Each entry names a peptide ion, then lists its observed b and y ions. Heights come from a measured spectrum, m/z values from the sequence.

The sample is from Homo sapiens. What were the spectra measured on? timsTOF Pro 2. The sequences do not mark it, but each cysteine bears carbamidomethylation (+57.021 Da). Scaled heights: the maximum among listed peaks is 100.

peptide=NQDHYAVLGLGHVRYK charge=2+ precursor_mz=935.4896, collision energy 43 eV
466.277	100	y3+
495.195	96	b4+
658.258	94	b5+
729.295	87	b6+
759.426	73	y6+
941.448	63	b8+
1042.616	13	y9+

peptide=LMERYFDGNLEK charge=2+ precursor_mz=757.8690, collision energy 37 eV
276.155	100	y2+
389.239	33	y3+
503.282	41	y4+
530.276	41	b4+
560.304	59	y5+
675.331	48	y6+
955.434	44	b7+
1012.456	60	b8+
1126.499	34	b9+
1239.583	59	b10+
1270.606	39	y10+

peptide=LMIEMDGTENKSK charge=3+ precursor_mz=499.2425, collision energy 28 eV
234.145	7	y2+
238.645	12	y4++
245.132	24	b2+
303.166	8	y5++
353.690	6	y6++
358.216	10	b3+
362.240	11	y3+
382.201	16	y7++
439.714	26	y8++
476.283	43	y4+
487.258	9	b4+
505.235	39	y9++
569.756	68	y10++
605.325	36	y5+
618.299	7	b5+
626.298	100	y11++
631.791	8	b11++
691.818	46	y12++
706.373	21	y6+
733.326	4	b6+
763.394	61	y7+
878.421	45	y8+
891.395	5	b8+
1009.462	26	y9+
1020.438	7	b9+
1138.505	41	y10+
1251.589	12	y11+
1262.576	3	b11+

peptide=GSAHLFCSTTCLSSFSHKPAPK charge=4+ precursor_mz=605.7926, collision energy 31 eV
315.203	98	y3+
353.157	58	b4+
387.174	89	b7++
412.255	80	y4+
466.241	28	b5+
499.775	80	y9++
540.350	71	y5+
543.291	100	y10++
599.833	99	y11++
613.309	75	b6+
677.409	28	y6+
679.848	79	y12++
730.372	77	y13++
764.441	90	y7+
773.340	67	b7+
780.896	62	y14++
860.372	53	b8+
911.510	46	y8+
961.420	63	b9+
998.542	49	y9+
1062.467	57	b10+
1085.574	46	y10+
1198.658	34	y11+

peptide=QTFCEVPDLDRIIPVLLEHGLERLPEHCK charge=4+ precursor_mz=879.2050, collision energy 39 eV
377.182	54	b3+
688.349	72	y11++
752.870	70	y12++
809.412	48	y13++
939.483	74	y7+
964.015	76	y16++
1068.526	100	y8+
1238.631	36	y10+
1504.733	51	y12+

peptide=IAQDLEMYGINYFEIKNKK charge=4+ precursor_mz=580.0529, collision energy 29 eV
275.208	65	y2+
389.251	29	y3+
428.214	65	b4+
517.346	38	y4+
535.306	68	y8++
541.298	66	b5+
592.327	55	y9++
630.430	47	y5+
648.869	37	y10++
670.341	13	b6+
677.380	100	y11++
758.912	79	y12++
759.472	44	y6+
801.381	15	b7+
824.432	64	y13++
906.541	28	y7+
945.495	48	y15++
1021.466	39	b9+
1183.647	28	y9+
1353.753	25	y11+

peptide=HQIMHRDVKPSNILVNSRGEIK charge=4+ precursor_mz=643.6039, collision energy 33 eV
260.197	100	y2+
379.209	50	b3+
508.298	32	y9++
510.249	67	b4+
564.840	87	y10++
647.308	51	b5+
689.394	6	y6+
713.904	78	y13++
722.367	20	b12++
778.909	61	b13++
803.437	43	y7+
827.486	71	y15++
902.505	28	y8+
918.436	29	b7+
1015.589	17	y9+

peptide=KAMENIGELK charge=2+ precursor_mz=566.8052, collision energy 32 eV
260.197	87	y2+
331.180	76	b3+
446.261	37	y4+
559.345	60	y5+
574.265	35	b5+
673.388	31	y6+
802.430	77	y7+
873.413	42	b8+
933.471	78	y8+
986.498	19	b9+
1004.508	100	y9+

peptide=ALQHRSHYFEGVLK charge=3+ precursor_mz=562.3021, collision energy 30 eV
260.197	37	y2+
415.723	53	b7++
416.287	34	y4+
450.246	38	b4+
496.764	56	y8++
497.254	26	b8++
540.280	32	y9++
545.329	27	y5+
570.789	29	b9++
606.347	21	b5+
618.330	31	y10++
635.310	60	b10++
663.821	100	b11++
686.860	35	y11++
692.398	34	y6+
693.379	38	b6+
713.355	54	b12++
750.889	89	y12++
769.897	67	b13++
830.438	42	b7+
855.461	15	y7+
992.520	23	y8+
993.501	24	b8+